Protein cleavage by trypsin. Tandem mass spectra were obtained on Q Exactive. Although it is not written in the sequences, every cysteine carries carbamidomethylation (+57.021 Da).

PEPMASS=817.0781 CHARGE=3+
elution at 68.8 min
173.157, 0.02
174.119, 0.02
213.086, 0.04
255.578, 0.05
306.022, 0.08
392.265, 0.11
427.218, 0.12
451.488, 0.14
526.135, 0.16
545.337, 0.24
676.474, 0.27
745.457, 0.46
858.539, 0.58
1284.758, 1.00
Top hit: LFDFDGSGNPDPTLDLSLLGSLR - toss-up
Precursor neutral mass: 2448.212 Da
What each peak is: 213.086 -> int PD | 427.218 -> int DPTL | 545.337 -> y_5 | 745.457 -> y_7 | 858.539 -> y_8 | 1284.758 -> y_12